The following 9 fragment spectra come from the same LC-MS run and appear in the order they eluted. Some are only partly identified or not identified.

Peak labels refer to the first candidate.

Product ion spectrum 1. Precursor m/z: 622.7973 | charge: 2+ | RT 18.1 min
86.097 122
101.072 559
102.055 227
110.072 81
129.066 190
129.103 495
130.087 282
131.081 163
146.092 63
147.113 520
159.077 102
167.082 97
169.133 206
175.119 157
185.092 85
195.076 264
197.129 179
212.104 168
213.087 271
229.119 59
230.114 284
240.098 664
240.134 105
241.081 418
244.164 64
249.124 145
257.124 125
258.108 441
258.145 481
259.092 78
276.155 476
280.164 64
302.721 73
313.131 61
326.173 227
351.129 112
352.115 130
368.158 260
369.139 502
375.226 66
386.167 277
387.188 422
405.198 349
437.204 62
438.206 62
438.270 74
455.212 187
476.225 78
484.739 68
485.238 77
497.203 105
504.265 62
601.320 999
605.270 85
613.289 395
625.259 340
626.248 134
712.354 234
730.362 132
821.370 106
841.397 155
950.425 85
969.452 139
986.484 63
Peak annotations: 147.113: y1, 276.155: y2, 405.198: y3, 504.265: y4, 601.320: y5, 730.362: y6, 986.484: y8, 258.108: b2, 386.167: b3, 129.103: y1-H2O, 130.087: y1-NH3, 258.145: y2-H2O, 387.188: y3-H2O, 712.354: y6-H2O, 841.397: y7-NH3, 969.452: y8-NH3, 484.739: y8-H2O++, 240.098: b2-H2O, 241.081: b2-NH3, 368.158: b3-H2O, 369.139: b3-NH3, 497.203: b4-NH3, 625.259: b5-H2O, 626.248: b5-NH3, 950.425: b8-H2O, 101.072: a1, 230.114: a2, 613.289: p-H2O++, 169.133: int. PV-CO, 197.129: int. PV, 229.119: int. VE, 257.124: int. QQ, 259.092: int. EE, 326.173: int. EPV, 455.212: int. EPVE, 102.055: immonium E, 485.238: y8-H2O++ 13C
Peptide: QEQQEPVEEK as its M+1 isotope (confidence 99%)
Modified residues: none
Backbone bonds with an ion: 8 of 9
Measured neutral mass: 1243.580 Da (M+1 peak)
Stretches of unproven order: Q1-E2

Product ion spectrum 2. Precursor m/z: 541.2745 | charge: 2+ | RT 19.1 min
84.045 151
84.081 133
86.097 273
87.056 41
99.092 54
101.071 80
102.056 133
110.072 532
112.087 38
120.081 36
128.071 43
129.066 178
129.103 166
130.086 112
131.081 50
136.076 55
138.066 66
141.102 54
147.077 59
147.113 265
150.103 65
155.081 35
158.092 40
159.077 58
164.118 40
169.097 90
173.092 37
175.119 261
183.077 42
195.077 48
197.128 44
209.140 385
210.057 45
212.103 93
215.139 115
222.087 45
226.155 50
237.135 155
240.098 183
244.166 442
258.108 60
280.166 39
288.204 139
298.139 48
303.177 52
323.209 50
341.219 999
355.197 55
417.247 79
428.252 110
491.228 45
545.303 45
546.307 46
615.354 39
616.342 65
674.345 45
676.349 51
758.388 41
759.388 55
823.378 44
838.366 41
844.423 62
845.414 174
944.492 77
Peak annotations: 175.119: y1, 303.177: y2, 616.342: y5, 845.414: y7, 237.135: b2, 158.092: y1-NH3, 209.140: a2, 84.045: immonium Q-NH3, 86.097: immonium L/I, 87.056: immonium N, 101.071: immonium Q, 110.072: immonium H, 112.087: immonium R-NH3
Peptide: HVNDLAQ[Deamidated]QR (confidence 50%) or HVN[Deamidated]DLAQQR (confidence 20%) or HVNDLAQQ[Deamidated]R (confidence 5%)
The doubt is over which residue is modified.
Measured neutral mass: 1080.534 Da

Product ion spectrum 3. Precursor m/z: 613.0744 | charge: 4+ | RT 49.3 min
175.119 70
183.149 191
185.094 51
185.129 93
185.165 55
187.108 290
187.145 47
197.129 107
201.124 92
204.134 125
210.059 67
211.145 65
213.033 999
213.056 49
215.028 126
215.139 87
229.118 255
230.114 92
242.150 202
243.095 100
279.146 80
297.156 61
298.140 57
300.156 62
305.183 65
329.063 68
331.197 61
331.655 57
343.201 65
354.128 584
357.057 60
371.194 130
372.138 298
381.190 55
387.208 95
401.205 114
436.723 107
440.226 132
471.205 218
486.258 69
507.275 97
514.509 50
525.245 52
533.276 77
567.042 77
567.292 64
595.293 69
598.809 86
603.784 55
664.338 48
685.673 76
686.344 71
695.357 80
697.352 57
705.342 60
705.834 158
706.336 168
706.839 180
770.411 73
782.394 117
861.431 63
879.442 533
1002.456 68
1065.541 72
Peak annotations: 204.134: y2, 305.183: y3, 507.275: y5, 695.357: y7, 782.394: y8, 879.442: y9, 440.226: y9++, 1065.541: y10, 533.276: y10++, 697.352: y13++, 685.673: y20+++, 567.042: y22++++, 185.129: b2, 187.108: y2-NH3, 861.431: y9-H2O, 371.194: int. K[Carboxymethyl]PS, 567.292: y22++++ 13C
Peptide: ALPIHTSAGHAVTQK[Carboxymethyl]PSSTTTTGK (confidence 40%)
Measured neutral mass: 2448.268 Da

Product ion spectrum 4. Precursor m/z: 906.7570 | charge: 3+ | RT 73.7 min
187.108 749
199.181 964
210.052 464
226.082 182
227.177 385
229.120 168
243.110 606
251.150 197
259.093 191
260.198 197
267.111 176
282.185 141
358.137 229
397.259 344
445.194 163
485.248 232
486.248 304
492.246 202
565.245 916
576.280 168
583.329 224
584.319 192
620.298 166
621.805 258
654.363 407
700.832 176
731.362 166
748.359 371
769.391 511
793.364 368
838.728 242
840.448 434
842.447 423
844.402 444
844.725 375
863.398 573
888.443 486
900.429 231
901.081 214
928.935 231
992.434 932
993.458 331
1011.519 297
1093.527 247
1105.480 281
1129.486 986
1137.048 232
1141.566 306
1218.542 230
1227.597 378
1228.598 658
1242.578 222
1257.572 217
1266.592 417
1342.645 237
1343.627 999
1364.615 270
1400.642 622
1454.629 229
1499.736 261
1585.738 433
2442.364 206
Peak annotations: 492.246: y4, 620.298: y5, 748.359: y6, 863.398: y7, 992.434: y8, 1129.486: y9, 565.245: y9++, 1242.578: y10, 1400.642: y12, 700.832: y12++, 1499.736: y13, 928.935: y16++, 1093.527: y19++, 1137.048: y20++, 187.108: b2, 445.194: b4, 1105.480: b10, 1218.542: b11, 1257.572: y22-NH3++, 900.429: p-H2O+++
Peptide: SVEESSNKDEIVSALHEDQQESTR as its M+1 isotope (confidence 99%)
Modified residues: none
Backbone bonds with an ion: 14 of 23
Measured neutral mass: 2717.249 Da (M+1 peak)
Stretches of unproven order: S1-V2, S6-K8, D9-E10, S13-A14, E21-R24

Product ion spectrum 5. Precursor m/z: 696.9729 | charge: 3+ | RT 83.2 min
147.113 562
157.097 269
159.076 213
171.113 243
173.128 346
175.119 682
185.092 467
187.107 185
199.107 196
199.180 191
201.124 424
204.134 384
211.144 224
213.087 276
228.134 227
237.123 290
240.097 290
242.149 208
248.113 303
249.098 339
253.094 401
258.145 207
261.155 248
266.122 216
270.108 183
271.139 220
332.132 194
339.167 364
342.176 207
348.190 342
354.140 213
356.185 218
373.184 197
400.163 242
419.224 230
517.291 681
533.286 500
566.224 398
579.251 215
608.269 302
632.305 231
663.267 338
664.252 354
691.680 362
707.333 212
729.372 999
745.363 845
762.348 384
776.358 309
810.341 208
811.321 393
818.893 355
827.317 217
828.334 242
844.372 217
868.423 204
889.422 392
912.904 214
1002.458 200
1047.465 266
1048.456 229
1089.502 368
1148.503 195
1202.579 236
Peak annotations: 175.119: y1, 517.291: y4, 632.305: y5, 729.372: y6, 1047.465: y9, 1148.503: y10, 266.122: b2, 828.334: b6, 356.185: y6-H2O++, 248.113: b2-H2O, 249.098: b2-NH3, 663.267: b5-H2O, 664.252: b5-NH3, 332.132: b5-H2O++, 810.341: b6-H2O, 811.321: b6-NH3, 270.108: int. PDG
Peptide: QHYHDFP[Oxidation]TGTC[Carbamidomethyl]PDGWVR (confidence 30%) or QHYHDFPTGTC[Carbamidomethyl]P[Oxidation]DGWVR (confidence 5%)
The doubt is over which residue is modified.
Measured neutral mass: 2087.897 Da

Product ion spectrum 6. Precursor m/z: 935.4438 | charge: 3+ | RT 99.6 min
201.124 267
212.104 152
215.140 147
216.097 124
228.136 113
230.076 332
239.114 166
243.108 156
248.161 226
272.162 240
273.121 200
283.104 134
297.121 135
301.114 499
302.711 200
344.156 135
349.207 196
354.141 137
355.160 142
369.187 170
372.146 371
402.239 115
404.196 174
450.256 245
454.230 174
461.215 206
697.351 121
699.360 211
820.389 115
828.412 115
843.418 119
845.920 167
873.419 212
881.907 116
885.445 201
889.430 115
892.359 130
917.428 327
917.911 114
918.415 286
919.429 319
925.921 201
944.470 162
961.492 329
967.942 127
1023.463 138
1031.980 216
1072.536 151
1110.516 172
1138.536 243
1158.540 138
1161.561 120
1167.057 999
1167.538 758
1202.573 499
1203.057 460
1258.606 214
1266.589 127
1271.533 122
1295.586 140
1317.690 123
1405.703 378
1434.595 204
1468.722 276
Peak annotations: 248.161: y2, 349.207: y3, 450.256: y4, 961.492: y8, 845.920: y14++, 967.942: y16++, 1031.980: y17++, 1138.536: y20++, 1167.057: y21++, 1202.573: y22++, 1266.589: y24++, 944.470: y8-NH3, 1023.463: y17-NH3++, 1158.540: y21-NH3++, 230.076: int. N[Deamidated]GG, 243.108: int. AGGG, 301.114: int. N[Deamidated]GGA
Peptide: VN[Deamidated]GGAAGGGVQEDEEDRVTPWEVTTTK as its M+1 isotope (confidence 85%)
Modified residues: deamidation on N2
Backbone bonds with an ion: 11 of 26
Measured neutral mass: 2803.310 Da (M+1 peak)
Stretches of unproven order: V1-G3, G4-A5, G8-V10, E12-D13, E14-T19, P20-V23, T26-K27

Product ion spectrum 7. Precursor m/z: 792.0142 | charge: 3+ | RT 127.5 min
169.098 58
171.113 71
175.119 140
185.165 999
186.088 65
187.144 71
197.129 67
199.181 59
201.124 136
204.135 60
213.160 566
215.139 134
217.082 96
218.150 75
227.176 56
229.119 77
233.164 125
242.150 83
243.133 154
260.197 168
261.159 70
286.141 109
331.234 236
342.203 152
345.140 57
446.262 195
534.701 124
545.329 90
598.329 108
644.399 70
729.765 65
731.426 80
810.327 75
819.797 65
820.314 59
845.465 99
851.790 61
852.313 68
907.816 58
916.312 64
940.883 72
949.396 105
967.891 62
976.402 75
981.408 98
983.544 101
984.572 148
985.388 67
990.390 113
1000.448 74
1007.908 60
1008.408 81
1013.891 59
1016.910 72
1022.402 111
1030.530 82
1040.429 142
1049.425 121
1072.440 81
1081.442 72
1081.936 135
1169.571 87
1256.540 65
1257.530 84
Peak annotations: 260.197: y2, 331.234: y3, 446.262: y4, 545.329: y5, 644.399: y6, 731.426: y7, 845.465: y8, 810.327: y14++, 981.408: y18++, 1016.910: y19++, 1081.442: y20++, 213.160: b2, 342.203: b3, 949.396: y18-CH4SO++, 1007.908: y19-H2O++, 1008.408: y19-NH3++, 1072.440: y20-H2O++, 185.165: a2, 171.113: int. GL, 186.088: int. NA, 201.124: int. LD-CO, 215.139: int. LE-CO, 229.119: int. LD, 243.133: int. LE, 286.141: int. GLD, 1081.936: y20++ 13C
Peptide: VLEAGGLDC[Carbamidomethyl]DM[Oxidation]ENANSVVDALK, carrying a calcium ion in place of two protons (+37.947 Da) at an undetermined site (confidence 90%)
Measured neutral mass: 2373.021 Da

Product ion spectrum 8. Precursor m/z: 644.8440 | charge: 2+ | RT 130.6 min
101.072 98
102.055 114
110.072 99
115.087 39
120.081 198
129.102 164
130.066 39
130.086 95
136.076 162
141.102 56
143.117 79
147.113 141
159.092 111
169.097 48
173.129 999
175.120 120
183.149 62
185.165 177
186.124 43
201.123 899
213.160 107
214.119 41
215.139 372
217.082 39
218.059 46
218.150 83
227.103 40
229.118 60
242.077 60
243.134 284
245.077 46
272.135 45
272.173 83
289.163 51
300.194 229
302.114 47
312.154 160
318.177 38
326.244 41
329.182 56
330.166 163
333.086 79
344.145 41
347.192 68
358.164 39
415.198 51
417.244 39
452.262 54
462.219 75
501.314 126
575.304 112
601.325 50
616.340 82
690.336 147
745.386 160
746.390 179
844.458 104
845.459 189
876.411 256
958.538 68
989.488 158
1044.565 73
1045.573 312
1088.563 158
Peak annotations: 147.113: y1, 218.150: y2, 347.192: y3, 462.219: y4, 575.304: y5, 690.336: y6, 876.411: y7, 989.488: y8, 1088.563: y9, 201.123: b2, 300.194: b3, 129.102: y1-H2O, 130.086: y1-NH3, 329.182: y3-H2O, 330.166: y3-NH3, 173.129: a2, 185.165: int. VL-CO, 213.160: int. VL, 217.082: int. DE-CO, 229.118: int. DL, 245.077: int. DE, 302.114: int. WD, 344.145: int. DLD, 358.164: int. LDE, 415.198: int. LWD, 102.055: immonium E, 159.092: immonium W
Peptide: TVVLWDLDEAK (confidence 99%)
Modified residues: none
Mass error: +1.8 ppm
Backbone bonds with an ion: 9 of 10
Measured neutral mass: 1287.673 Da
Stretches of unproven order: T1-V2

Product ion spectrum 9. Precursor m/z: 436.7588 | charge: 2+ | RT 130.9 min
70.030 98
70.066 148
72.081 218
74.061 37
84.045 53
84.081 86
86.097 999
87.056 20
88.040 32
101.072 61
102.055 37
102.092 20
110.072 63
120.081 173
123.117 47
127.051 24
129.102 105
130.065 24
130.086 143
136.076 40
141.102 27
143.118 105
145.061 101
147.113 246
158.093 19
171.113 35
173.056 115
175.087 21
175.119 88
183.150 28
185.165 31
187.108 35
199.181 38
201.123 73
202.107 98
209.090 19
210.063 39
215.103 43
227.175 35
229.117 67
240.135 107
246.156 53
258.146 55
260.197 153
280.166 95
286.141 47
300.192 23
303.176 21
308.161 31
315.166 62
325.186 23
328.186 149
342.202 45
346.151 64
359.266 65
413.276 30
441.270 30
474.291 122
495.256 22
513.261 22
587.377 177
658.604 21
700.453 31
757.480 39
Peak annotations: 147.113: y1, 260.197: y2, 359.266: y3, 474.291: y4, 587.377: y5, 700.453: y6, 757.480: y7, 173.056: b2, 286.141: b3, 129.102: y1-H2O, 130.086: y1-NH3, 88.040: a1, 145.061: a2, 258.146: a3, 143.118: int. GL-CO, 171.113: int. GL, 187.108: int. DV-CO, 199.181: int. LL-CO, 201.123: int. LD-CO, 215.103: int. DV, 227.175: int. LL, 229.117: int. LD, 328.186: int. LDV, 342.202: int. LLD, 441.270: int. LLDV, 72.081: immonium V, 84.081: immonium K-NH3, 86.097: immonium L/I
Peptide: N[Deamidated]GLLDVIK (confidence 99%)
Modified residues: deamidation on N1
Mass error: +1.8 ppm
Backbone bonds with an ion: 7 of 7
Measured neutral mass: 871.503 Da
Stretches of unproven order: none

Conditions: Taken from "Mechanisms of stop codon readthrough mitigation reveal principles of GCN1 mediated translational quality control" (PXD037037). Organisms in this study: Caenorhabditis elegans and Homo sapiens. The study examines how metazoan cells clear proteins made by stop codon readthrough into the 3′UTR, involving the BAG6 chaperone complex and the ribosome collision sensor GCN1. Proteomics covers affinity pull-downs (GFP-Trap interactome and mRNA pull-down of a YFP reporter) from C. elegans and samples from human HEK293 cells. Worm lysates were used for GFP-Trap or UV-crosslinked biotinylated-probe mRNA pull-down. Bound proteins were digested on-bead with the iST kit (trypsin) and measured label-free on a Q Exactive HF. Protease: trypsin. Acquisition: HCD on Q Exactive HF.